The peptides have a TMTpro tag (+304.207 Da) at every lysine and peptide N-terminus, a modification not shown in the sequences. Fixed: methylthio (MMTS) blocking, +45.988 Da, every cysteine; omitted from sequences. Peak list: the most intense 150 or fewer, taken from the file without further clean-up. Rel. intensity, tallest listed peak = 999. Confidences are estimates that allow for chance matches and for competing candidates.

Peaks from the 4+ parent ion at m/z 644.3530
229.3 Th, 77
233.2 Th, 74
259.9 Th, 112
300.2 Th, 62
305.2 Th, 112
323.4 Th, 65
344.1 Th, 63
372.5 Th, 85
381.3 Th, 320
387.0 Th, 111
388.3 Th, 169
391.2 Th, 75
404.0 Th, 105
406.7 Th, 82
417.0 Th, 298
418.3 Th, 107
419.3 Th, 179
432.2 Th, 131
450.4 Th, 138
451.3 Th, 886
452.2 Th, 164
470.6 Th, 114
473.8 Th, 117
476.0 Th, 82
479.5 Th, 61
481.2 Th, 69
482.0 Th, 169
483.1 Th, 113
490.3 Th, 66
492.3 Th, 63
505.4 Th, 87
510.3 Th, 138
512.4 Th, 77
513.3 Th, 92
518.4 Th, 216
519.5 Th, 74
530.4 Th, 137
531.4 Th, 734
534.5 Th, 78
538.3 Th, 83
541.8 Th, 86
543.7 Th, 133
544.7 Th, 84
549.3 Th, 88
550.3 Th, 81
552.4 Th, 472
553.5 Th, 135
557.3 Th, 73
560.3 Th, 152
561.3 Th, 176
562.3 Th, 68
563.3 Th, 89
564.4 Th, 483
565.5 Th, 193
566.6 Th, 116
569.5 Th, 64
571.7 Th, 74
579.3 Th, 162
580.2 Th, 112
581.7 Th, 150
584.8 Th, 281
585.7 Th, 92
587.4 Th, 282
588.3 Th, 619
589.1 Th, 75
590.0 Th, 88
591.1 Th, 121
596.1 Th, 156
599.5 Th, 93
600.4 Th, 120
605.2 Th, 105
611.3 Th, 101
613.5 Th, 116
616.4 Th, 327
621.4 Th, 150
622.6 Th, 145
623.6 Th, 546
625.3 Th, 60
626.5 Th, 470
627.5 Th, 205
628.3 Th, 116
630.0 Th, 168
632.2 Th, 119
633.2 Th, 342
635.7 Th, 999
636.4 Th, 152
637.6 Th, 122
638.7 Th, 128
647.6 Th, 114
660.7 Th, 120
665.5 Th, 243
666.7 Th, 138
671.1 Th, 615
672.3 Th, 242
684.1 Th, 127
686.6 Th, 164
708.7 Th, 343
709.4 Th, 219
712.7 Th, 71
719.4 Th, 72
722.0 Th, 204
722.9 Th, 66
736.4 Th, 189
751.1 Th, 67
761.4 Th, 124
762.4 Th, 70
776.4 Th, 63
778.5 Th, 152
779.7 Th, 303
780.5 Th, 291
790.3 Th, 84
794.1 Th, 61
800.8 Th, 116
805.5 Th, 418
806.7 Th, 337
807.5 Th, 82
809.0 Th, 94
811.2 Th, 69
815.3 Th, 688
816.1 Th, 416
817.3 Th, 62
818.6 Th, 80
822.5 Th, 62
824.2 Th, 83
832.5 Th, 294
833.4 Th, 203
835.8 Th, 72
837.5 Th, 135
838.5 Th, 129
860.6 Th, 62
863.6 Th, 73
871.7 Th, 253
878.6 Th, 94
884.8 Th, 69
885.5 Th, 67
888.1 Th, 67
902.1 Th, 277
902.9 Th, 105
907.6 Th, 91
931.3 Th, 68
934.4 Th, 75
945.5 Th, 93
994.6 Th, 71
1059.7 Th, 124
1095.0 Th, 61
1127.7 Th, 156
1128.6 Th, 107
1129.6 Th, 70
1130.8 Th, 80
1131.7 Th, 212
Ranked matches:
1) NVQDAIADAEQ[Deamidated]RGEHALK	0.50
2) NVQDAIADAEQRGEHALK as its M+1 isotope	0.30
3) NVQDAIADAEQR[Deamidated]GEHALK	0.05
Protein match: Keratin, type II cytoskeletal 2 epidermal (KRT2, P35908)
Organism: Homo sapiens
Marked peaks for the leading candidate: 419.3 b1+, 451.3 y1+, 452.2 y1+ isotope, 490.3 a2+, 518.4 b2+, 519.5 b2+ isotope, 564.4 y2+, 565.5 y2+ isotope, 635.7 y3+, 671.1 b16+++, 761.4 b4+, 762.4 b4+ isotope, 779.7 y11++, 809.0 b12++, 815.3 y12++, 832.5 b5+, 833.4 b5+ isotope, 837.5 b13++, 902.1 b14++, 907.6 y14++, 945.5 b6+, 1131.7 b8+

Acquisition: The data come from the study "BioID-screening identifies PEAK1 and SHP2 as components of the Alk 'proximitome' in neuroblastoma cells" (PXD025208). The sample analysed here came from Homo sapiens. The study used BioID proximity labelling to identify proteins near the receptor tyrosine kinase ALK in neuroblastoma cells. Cells expressing inducible ALK-BirA* fusions were stimulated with ALKAL ligands with or without the ALK inhibitor lorlatinib. Biotinylated proteins were pulled down and quantified by TMT multiplexing. Sample conditions: strain: neuroblastoma cell line expressing inducible ALK-BirA*; material: cells; extract: streptavidin pull-down of biotinylated proteins. The digesting enzyme was trypsin. Fragmentation by CID; spectra measured on Orbitrap Fusion Lumos. Fragment m/z values are accurate only to about 0.5.